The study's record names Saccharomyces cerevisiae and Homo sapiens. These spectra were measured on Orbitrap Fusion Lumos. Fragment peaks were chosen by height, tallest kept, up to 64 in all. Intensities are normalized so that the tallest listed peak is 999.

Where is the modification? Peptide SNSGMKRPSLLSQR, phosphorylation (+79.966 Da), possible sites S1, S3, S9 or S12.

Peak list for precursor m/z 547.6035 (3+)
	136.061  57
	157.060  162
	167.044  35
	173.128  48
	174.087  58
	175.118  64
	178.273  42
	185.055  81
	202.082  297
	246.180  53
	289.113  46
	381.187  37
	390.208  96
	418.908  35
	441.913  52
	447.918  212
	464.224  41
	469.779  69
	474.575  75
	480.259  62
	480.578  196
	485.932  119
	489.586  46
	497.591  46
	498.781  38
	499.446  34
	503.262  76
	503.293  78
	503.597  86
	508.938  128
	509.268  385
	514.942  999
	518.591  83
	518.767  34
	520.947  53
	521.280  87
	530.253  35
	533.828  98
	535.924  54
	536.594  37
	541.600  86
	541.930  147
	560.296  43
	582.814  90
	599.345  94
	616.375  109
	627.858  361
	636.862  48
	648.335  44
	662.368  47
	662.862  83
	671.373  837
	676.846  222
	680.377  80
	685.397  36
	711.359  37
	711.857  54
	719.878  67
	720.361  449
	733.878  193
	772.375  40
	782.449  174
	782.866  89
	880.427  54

Evidence: y3 at 390.208, y4 at 503.293 and y5 at 616.375. Fits S9. Does not fit S12. For y9^2+ at 582.814, y11^2+ at 676.846 and y7 at 880.427, S9 gives a match and placement on S3 gives none. For b2 at 202.082, y11^2+ at 676.846 and y12^2+ at 720.361, S9 gives a match and placement on S1 gives none. S9 is the modified position, so the peptide reads SNSGMKRPS(ph)LLSQR.

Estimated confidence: very high
Fragment assignments: prec-H3PO4^3+ = 514.942 | y12-H3PO4^2+ = 671.373 | y12^2+ = 720.361 | y11-H3PO4^2+ = 627.858 | b2 = 202.082 | y11^2+ = 676.846 | y12^3+ = 480.578 | y7-H3PO4 = 782.449 | prec-NH3^3+ = 541.930 | y5 = 616.375 | y9-H3PO4^2+ = 533.828 | y3 = 390.208 | y5-NH3 = 599.345 | y9^2+ = 582.814 | prec-H2O^3+ = 541.600 | y13^3+ = 518.591 | b2-NH3 = 185.055 | y4 = 503.293 | y8-H3PO4^2+ = 469.779 | y1 = 175.118 | a2 = 174.087 | y7 = 880.427 | y12-H2O^2+ isotope = 711.857 | b3 = 289.113 | y10^2+ = 648.335 | b9-H3PO4^2+ = 464.224 | y12-H2O^2+ = 711.359 | b7^2+ = 381.187 | y6-H3PO4 = 685.397 | y8^2+ = 518.767